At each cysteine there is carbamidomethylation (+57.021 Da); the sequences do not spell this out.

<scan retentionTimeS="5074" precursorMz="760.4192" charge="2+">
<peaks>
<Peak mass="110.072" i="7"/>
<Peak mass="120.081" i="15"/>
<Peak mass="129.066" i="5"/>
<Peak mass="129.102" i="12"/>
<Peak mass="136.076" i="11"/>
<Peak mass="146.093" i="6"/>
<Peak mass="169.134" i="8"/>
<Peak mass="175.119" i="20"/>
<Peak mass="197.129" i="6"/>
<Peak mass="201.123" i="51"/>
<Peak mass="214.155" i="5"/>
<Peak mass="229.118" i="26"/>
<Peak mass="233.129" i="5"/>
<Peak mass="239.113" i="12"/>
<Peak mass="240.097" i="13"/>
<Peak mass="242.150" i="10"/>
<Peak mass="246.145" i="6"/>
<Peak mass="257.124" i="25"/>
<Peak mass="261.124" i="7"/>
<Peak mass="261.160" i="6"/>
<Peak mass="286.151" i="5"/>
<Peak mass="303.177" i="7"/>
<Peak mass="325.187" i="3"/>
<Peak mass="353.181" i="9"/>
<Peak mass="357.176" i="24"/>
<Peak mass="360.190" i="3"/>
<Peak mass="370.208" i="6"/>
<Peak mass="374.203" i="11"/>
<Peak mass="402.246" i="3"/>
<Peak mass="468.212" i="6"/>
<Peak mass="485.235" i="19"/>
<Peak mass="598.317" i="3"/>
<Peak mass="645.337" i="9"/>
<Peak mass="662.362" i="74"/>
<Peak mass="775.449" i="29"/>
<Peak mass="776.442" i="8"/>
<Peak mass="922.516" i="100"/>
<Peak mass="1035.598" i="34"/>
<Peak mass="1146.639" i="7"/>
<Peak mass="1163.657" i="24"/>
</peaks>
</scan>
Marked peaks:
mz,ion
175.119,y1 +R
303.177,y2 +Q
402.246,y3 +V
662.362,y5 +PY
775.449,y6 +L
922.516,y7 +F
1035.598,y8 +I
1163.657,y9 +Q
229.118,b2 +DL
357.176,b3 +Q
485.235,b4 +Q
598.317,b5 +I
286.151,y2-NH3
645.337,y5-NH3
1146.639,y9-NH3
468.212,b4-NH3
201.123,a2
214.155,LQ-CO internal
233.129,PY-CO internal
242.150,LQ internal
257.124,QQ internal
261.124,PY internal
261.160,IF internal
360.190,PYV internal
370.208,LQQ internal
120.081,immonium F
136.076,immonium Y
Sequences that fit:
1) DLQQIFLPYVQR - 99%
PTMs: none; Chemical formula: C71H110N18O19; Calculated monoisotopic mass: 1518.8195 Da; Precursor error: +2.9 ppm; Explained intensity: 83%; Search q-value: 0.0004; From protein: Uncharacterized protein (DPMN_121836, A0A9D4GNJ1); Position in protein: 332-343; Residues the ladder does not order: D1-L2, P8-Y9

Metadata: Taxonomy: Dreissena polymorpha. For digestion, trypsin was used. Instrument = Q Exactive HF.